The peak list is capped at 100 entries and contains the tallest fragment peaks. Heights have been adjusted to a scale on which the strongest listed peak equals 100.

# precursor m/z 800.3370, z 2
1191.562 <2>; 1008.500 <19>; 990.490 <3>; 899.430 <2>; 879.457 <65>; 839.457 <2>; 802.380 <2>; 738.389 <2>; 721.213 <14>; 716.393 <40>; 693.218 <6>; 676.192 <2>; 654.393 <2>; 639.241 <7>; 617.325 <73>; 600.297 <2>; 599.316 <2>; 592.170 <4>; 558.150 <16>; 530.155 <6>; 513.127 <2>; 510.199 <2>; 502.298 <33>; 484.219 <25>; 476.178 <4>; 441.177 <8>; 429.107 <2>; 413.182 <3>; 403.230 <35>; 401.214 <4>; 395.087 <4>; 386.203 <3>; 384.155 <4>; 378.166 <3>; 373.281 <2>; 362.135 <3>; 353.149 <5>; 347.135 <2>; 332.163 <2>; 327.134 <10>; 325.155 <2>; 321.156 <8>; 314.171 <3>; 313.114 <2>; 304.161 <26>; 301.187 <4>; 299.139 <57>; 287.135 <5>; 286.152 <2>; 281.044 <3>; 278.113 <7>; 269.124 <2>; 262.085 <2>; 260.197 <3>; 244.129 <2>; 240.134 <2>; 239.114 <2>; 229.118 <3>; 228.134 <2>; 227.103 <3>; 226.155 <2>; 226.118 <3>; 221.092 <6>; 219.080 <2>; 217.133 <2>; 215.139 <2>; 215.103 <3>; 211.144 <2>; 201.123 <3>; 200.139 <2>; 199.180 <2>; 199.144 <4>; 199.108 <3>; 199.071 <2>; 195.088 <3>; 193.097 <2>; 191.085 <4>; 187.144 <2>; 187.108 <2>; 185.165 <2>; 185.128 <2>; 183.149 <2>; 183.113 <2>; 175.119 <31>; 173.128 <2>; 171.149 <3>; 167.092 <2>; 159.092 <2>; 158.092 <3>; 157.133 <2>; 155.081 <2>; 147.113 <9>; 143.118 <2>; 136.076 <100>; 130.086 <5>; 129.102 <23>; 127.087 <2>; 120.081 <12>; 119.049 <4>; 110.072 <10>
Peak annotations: 175.119 y1 +R, 304.161 y2 +E, 403.230 y3 +V, 502.298 y4 +V, 617.325 y5 +D, 716.393 y6 +V, 879.457 y7 +Y, 1008.500 y8 +E, 327.134 b2 +YY, 384.155 b3 +G, 441.177 b4 +G, 592.170 b5 +C[+47.9847], 721.213 b6 +E, 158.092 y1-NH3, 286.152 y2-H2O, 287.135 y2-NH3, 386.203 y3-NH3, 599.316 y5-H2O, 600.297 y5-NH3, 990.490 y8-H2O, 299.139 a2, 413.182 a4, 693.218 a6, 171.149 internal-VV-CO, 187.108 internal-VD-CO, 193.097 internal-YG-CO, 199.144 internal-VV, 201.123 internal-VE-CO, 215.103 internal-VD, 221.092 internal-YG, 229.118 internal-VE, 278.113 internal-YGG, 281.044 internal-C[+47.9847]E, 314.171 internal-VDV, 378.166 internal-YVD, 395.087 internal-GGC[+47.9847]E, 429.107 internal-YGGC[+47.9847], 136.076 imm(Y)
Assignment: YYGGC[+47.9847]EYVDVVER - 90%
Mods: trioxidation on C5 | Calculated monoisotopic mass: 1598.6559 Da | Explained intensity: 71% | Bonds covered: 11 of 12 | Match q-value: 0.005 | Source protein: Serine hydroxymethyltransferase (glyA, L7VM08) | Location: 62-74 | Order taken from the database: none

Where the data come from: Cleaved with trypsin. Run on Q Exactive, fragmented with HCD.